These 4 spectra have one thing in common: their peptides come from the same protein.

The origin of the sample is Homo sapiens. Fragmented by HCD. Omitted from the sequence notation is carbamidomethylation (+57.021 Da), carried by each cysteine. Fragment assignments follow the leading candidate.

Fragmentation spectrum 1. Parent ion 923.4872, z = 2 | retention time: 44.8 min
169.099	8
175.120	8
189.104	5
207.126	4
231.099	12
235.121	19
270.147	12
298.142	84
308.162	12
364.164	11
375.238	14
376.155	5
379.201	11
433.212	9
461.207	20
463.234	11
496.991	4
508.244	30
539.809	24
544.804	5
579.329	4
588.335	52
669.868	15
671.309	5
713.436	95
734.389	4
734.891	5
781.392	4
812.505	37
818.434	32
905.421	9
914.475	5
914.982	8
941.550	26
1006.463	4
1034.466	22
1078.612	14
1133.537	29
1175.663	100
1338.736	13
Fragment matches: 169.10 internal PA, 175.12 y1, 207.13 internal PH-CO, 235.12 internal PH, 298.14 internal PAE, 308.16 b3, 364.16 internal PHE, 375.24 y3, 379.20 b4, 461.21 internal PAEY, 463.23 internal PHEV, 508.24 b5, 539.81 y9++, 579.33 y10-H2O++, 588.34 y10++, 669.87 y11++, 671.31 b6, 713.44 y6, 734.39 y12++, 734.89 y12++ iso1, 812.51 y7, 818.43 y14++, 905.42 b8, 914.48 precursor-H2O++, 914.98 precursor-NH3++, 941.55 y8, 1034.47 b9, 1078.61 y9, 1133.54 b10, 1175.66 y10, 1338.74 y11
Top candidate: (-17.03)-QVPAEYPHEVPQISIR
Posterior probability: 0.99

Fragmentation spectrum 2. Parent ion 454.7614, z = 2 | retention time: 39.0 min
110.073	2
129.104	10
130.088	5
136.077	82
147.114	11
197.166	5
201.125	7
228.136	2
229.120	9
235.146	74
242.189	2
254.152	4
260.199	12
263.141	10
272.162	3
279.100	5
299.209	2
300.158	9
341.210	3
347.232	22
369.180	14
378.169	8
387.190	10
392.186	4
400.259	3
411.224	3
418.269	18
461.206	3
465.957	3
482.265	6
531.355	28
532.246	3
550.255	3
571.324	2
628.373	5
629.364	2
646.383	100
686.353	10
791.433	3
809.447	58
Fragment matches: 129.10 y1-H2O, 130.09 y1-NH3, 136.08 imm(Y), 147.11 y1, 201.13 y4-NH3++, 229.12 internal DL, 235.15 a2, 242.19 y2-H2O, 254.15 internal LAS-H2O, 260.20 y2, 263.14 b2, 272.16 internal LAS, 279.10 internal YD, 300.16 internal DLA, 347.23 y3, 378.17 b3, 387.19 internal DLAS, 392.19 internal YDL, 400.26 y4-H2O, 418.27 y4, 531.36 y5, 628.37 y6-H2O, 646.38 y6, 791.43 y7-H2O, 809.45 y7
Top candidate: VYDLASLK
Posterior probability: 0.99

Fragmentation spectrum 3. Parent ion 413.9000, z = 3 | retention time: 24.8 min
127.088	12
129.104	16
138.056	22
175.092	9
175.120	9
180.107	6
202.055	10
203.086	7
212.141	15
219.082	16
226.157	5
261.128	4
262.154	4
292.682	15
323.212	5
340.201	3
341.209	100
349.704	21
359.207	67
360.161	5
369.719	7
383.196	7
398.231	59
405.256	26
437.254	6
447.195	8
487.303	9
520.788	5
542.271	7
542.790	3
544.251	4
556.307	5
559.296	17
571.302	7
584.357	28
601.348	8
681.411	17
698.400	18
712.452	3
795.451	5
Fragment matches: 175.09 internal AM-CO, 175.12 y1, 180.11 y3++, 203.09 internal AM, 226.16 internal PK, 262.15 y2, 292.68 y5++, 323.21 internal PPK, 341.21 y6++, 359.21 y3, 360.16 internal MLD, 487.30 y4, 520.79 y9++, 542.27 b5-NH3, 556.31 y10++, 559.30 b5, 584.36 y5, 681.41 y6
Top candidate: KAMLDPPKPSR
Posterior probability: 0.90

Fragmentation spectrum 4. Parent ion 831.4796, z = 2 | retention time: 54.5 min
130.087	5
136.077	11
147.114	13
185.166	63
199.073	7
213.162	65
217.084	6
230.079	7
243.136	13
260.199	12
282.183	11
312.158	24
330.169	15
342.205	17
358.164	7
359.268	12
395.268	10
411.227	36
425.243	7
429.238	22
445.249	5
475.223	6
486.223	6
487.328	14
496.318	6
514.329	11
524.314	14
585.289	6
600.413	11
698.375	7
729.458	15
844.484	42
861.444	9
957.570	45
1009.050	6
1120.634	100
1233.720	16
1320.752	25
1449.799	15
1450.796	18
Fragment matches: 130.09 y1-NH3, 136.08 imm(Y), 147.11 y1, 185.17 a2, 199.07 internal ES-H2O, 213.16 b2, 217.08 internal ES, 243.14 internal LE, 260.20 y2, 312.16 internal LES-H2O, 330.17 internal LES, 342.21 b3, 358.16 internal LDE, 359.27 y3, 411.23 b4-H2O, 429.24 b4, 486.22 internal DELQ, 487.33 y4, 524.31 b5-H2O, 600.41 y5, 729.46 y6, 844.48 y7, 957.57 y8, 1120.63 y9, 1233.72 y10, 1320.75 y11, 1449.80 y12, 1450.80 y12 iso1
Top candidate: VLESIYLDELQVIK
Posterior probability: 0.99

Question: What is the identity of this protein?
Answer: E3 ubiquitin-protein ligase RNF25 (RNF25, Q96BH1).

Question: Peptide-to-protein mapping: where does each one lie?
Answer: VLESIYLDELQVIK (22-35), QVPAEYPHEVPQISIR (69-84), VYDLASLK (206-213), KAMLDPPKPSR (334-344).

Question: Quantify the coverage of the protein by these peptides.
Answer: Coverage 11% (49/459 residues).